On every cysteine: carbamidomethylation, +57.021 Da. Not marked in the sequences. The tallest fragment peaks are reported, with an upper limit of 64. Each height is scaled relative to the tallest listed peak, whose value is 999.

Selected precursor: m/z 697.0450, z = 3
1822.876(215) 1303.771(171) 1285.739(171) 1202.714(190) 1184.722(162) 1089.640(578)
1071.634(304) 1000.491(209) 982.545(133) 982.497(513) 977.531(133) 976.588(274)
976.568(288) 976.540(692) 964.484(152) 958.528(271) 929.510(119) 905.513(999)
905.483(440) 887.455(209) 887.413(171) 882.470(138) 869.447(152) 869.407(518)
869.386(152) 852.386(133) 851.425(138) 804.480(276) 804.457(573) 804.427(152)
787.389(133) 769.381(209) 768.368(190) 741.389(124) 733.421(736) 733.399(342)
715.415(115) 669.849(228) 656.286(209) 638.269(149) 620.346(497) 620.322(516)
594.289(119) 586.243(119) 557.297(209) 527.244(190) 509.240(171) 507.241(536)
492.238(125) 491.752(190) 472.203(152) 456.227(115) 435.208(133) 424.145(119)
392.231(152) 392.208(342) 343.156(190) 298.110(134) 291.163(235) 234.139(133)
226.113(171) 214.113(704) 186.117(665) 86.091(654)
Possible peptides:
1. NVEEGGSLTIIATALIDTGSK (0.99)
Modified residues: none; Molecular formula: C89H153N23O34; Mass error: +8.7 ppm; Intensity explained: 37%; Cleavages seen: 14 of 20; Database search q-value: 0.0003; Protein: Transcription termination factor Rho (rho, P0AG32); Residues: 306-326; Species: Escherichia coli
Annotated peaks: 291.16 (y(3)+), 343.16 (b(3)+), 392.21 (y(4)+), 472.20 (b(4)+), 507.24 (y(5)+), 586.24 (b(6)+), 620.32 (y(6)+), 733.40 (y(7)+), 804.46 (y(8)+), 869.41 (b(9)-H2O+), 887.41 (b(9)+), 905.48 (y(9)+), 929.51 (y(19)-H2O++), 958.53 (y(10)-H2O+), 976.54 (y(10)+), 982.50 (b(10)-H2O+), 1000.49 (b(10)+), 1202.71 (y(12)+), 1285.74 (y(13)-H2O+), 1303.77 (y(13)+)

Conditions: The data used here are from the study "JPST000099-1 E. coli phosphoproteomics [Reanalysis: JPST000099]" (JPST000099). The biological material was derived from Escherichia coli. The digest was prepared with trypsin. Source instrument: TripleTOF 5600.